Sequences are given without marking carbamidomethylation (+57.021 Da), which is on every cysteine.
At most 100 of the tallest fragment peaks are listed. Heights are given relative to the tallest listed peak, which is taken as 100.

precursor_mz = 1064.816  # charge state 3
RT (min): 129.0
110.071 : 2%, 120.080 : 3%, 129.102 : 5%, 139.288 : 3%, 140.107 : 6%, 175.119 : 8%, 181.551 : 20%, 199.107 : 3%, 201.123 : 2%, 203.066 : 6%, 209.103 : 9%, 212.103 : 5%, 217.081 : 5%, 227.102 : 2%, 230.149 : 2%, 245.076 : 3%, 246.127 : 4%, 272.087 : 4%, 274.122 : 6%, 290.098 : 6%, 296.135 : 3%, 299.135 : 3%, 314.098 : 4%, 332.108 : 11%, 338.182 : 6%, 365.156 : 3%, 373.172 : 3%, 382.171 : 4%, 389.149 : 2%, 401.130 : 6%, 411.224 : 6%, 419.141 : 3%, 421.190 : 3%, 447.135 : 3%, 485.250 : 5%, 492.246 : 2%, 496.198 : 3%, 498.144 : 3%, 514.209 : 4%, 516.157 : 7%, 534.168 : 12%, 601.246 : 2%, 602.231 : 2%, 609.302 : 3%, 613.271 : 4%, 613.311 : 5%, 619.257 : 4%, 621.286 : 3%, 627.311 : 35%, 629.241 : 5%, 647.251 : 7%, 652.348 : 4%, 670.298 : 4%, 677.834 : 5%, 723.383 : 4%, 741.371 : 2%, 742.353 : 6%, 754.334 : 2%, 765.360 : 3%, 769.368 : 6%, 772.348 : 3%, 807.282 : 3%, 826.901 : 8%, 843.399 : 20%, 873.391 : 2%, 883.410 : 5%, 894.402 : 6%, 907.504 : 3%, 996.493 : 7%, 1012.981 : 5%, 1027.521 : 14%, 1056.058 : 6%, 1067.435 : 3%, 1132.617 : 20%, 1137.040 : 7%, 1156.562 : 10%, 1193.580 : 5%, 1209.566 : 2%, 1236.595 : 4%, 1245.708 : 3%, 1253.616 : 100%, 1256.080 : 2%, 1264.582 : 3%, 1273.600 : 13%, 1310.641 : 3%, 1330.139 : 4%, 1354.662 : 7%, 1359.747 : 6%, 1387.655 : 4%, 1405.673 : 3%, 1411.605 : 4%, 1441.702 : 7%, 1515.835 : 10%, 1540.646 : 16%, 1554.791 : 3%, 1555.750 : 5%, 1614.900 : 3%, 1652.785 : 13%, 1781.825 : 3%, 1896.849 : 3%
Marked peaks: 175.119 is y1; 338.182 is y2; 485.250 is y3; 613.311 is y4; 742.353 is y5; 843.399 is y6; 1027.521 is y7; 1156.562 is y8; 1253.616 is y9; 627.311 is y9 2+; 1354.662 is y10; 677.834 is y10 2+; 1441.702 is y11; 1555.750 is y12; 1652.785 is y13; 826.901 is y13 2+; 1781.825 is y14; 1896.849 is y15; 1012.981 is y16 2+; 1137.040 is y18 2+; 1193.580 is y19 2+; 1273.600 is y20 2+; 1330.139 is y21 2+; 1387.655 is y22 2+; 203.066 is b2; 290.098 is b3; 419.141 is b4; 534.168 is b5; 647.251 is b6; 807.282 is b7; 1067.435 is b9; 1411.605 is b12; 1540.646 is b13; 1236.595 is y9-NH3; 769.368 is y12-H2O 2+; 1264.582 is y20-H2O 2+; 272.087 is b3-H2O; 401.130 is b4-H2O; 516.157 is b5-H2O; 629.241 is b6-H2O; 619.257 is a6; 199.107 is internal TP; 212.103 is internal PN; 217.081 is internal SE; 227.102 is internal EP; 230.149 is internal TK; 245.076 is internal ED; 246.127 is internal IC-CO; 274.122 is internal IC; 299.135 is internal PNS; 314.098 is internal DSE-H2O; 332.108 is internal DSE; 373.172 is internal KDE; 389.149 is internal DIC; 411.224 is internal PEK(prop); 421.190 is internal CLF; 447.135 is internal DSED; 492.246 is internal FTKD; 120.080 is Imm-F
Proposed sequence: SDSEDICLFTKDEPNSTPEK(prop)TEQFYR
ID confidence: probable, 90%
PTMs: propionylation on K20
Molecular formula: C137H206N34O52S
Calculated mass: 3191.4241 Da
Intensity explained: 71%
Cleavages seen: 24 of 25
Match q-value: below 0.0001
Precursor neutral mass: 3191.426 Da

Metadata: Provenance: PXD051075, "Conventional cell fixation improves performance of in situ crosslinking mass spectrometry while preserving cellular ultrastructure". Species listed for the study: Escherichia coli and Homo sapiens. The peptides result from digestion with trypsin. Spectra were acquired by HCD fragmentation; the instrument was Orbitrap Eclipse.